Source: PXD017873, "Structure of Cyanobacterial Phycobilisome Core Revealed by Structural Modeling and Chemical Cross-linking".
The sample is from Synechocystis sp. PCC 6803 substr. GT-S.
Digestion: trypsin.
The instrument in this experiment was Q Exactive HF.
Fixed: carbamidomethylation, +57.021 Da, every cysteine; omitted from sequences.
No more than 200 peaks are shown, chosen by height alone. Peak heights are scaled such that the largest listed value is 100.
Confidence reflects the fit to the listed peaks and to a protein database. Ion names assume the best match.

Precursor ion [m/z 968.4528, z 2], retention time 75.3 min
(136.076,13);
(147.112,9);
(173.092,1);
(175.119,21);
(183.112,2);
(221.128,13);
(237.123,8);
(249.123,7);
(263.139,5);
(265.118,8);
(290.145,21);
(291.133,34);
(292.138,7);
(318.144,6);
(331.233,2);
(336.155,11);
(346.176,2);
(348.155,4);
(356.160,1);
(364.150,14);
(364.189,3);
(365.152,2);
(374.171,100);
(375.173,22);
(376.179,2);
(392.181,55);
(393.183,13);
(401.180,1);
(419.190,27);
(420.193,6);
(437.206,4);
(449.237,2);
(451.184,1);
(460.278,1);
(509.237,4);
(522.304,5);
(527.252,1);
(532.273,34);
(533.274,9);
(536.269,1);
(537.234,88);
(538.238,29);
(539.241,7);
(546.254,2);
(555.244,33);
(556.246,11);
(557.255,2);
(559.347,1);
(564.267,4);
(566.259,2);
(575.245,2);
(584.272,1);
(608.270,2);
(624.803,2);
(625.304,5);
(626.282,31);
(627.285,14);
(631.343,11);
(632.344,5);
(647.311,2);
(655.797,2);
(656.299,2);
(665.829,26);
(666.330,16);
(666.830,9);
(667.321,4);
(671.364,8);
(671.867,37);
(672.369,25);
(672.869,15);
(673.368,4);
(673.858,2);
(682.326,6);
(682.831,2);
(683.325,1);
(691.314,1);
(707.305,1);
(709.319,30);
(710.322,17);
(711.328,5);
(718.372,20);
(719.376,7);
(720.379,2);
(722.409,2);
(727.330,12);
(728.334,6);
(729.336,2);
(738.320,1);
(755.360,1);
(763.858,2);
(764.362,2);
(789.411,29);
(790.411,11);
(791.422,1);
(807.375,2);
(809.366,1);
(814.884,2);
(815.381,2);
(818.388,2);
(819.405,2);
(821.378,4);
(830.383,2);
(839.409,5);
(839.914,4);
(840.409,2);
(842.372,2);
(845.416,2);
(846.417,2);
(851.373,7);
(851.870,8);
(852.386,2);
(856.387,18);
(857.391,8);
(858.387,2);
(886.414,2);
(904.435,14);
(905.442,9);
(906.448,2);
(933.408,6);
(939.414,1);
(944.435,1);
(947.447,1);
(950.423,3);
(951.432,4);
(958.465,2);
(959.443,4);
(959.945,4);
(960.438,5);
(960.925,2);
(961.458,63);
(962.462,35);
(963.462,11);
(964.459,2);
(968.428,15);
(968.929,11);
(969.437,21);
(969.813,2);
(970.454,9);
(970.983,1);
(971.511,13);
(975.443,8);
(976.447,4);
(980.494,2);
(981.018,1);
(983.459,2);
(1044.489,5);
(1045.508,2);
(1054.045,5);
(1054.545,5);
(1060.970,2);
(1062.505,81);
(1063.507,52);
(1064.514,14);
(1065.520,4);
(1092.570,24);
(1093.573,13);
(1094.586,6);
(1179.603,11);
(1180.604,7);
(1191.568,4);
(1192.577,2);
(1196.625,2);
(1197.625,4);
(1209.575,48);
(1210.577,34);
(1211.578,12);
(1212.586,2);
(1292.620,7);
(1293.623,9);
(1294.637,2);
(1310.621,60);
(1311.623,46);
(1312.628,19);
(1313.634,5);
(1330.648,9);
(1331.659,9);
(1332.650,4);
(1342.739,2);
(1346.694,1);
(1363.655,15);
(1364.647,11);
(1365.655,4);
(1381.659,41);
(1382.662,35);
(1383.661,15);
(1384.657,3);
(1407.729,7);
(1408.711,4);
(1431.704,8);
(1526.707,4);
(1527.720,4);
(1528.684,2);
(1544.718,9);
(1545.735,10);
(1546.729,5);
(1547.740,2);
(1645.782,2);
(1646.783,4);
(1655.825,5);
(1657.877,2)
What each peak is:
- 175.119: y1 +R
- 290.145: y2 +D
- 419.190: y3 +E
- 532.273: y4 +L
- 631.343: y5 +V
- 718.372: y6 +S
- 789.411: y7 +A
- 904.435: y8 +D
- 961.458: y9 +G
- 1062.505: y10 +T
- 1209.575: y11 +F
- 1310.621: y12 +T
- 1381.659: y13 +A
- 1544.718: y14 +Y
- 1645.782: y15 +T
- 291.133: b2 +[Formyl]-YV
- 392.181: b3 +T
- 555.244: b4 +Y
- 626.282: b5 +A
- 727.330: b6 +T
- 975.443: b8 +FT
- 401.180: y3-H2O
- 944.435: y9-NH3
- 1044.489: y10-H2O
- 1191.568: y11-H2O
- 1292.620: y12-H2O
- 1363.655: y13-H2O
- 682.326: y13-H2O^2
- 1526.707: y14-H2O
- 763.858: y14-H2O^2
- 374.171: b3-H2O
- 537.234: b4-H2O
- 608.270: b5-H2O
- 709.319: b6-H2O
- 856.387: b7-H2O
- 263.139: a2
- 364.189: a3
- 527.252: a4
- 947.447: a8
- 959.443: precursor-H2O^2
- 173.092: int AT
- 221.128: int TF-CO
- 237.123: int TY-CO
- 249.123: int TF
- 265.118: int TY
- 318.144: int TYA-H2O
- 336.155: int TYA
- 437.206: int TYAT
- 136.076: imm. Y
- 292.138: b2 M+1
- 375.173: b3-H2O M+1
- 376.179: b3-H2O M+2
- 393.183: b3 M+1
- 420.193: y3 M+1
- 533.274: y4 M+1
- 538.238: b4-H2O M+1
- 539.241: b4-H2O M+2
- 556.246: b4 M+1
- 627.285: b5 M+1
- 632.344: y5 M+1
- 682.831: y13-H2O^2 M+1
- 710.322: b6-H2O M+1
- 711.328: b6-H2O M+2
- 719.376: y6 M+1
- 720.379: y6 M+2
- 728.334: b6 M+1
- 729.336: b6 M+2
- 764.362: y14-H2O^2 M+1
- 790.411: y7 M+1
- 857.391: b7-H2O M+1
- 858.387: b7-H2O M+2
- 905.442: y8 M+1
- 906.448: y8 M+2
- 959.945: precursor-H2O^2 M+1
- 962.462: y9 M+1
- 963.462: y9 M+2
- 964.459: y9 M+3
- 976.447: b8 M+1
- 1063.507: y10 M+1
- 1064.514: y10 M+2
- 1065.520: y10 M+3
- 1192.577: y11-H2O M+1
- 1210.577: y11 M+1
- 1211.578: y11 M+2
- 1212.586: y11 M+3
- 1293.623: y12-H2O M+1
- 1294.637: y12-H2O M+2
- 1311.623: y12 M+1
- 1312.628: y12 M+2
- 1313.634: y12 M+3
- 1364.647: y13-H2O M+1
- 1365.655: y13-H2O M+2
- 1382.662: y13 M+1
- 1383.661: y13 M+2
- 1384.657: y13 M+3
- 1527.720: y14-H2O M+1
Sequence: [Formyl]-YVTYATFTGDASVLEDR
Probability: 0.90
Calculated mass: 1934.8898 Da
Precursor mass error: +0.7 ppm
Matched intensity: 74%
Bond coverage: 15 of 16
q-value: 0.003
Protein match: C-phycocyanin beta subunit (cpcB, Q54714)
Order taken from the database: Y1-V2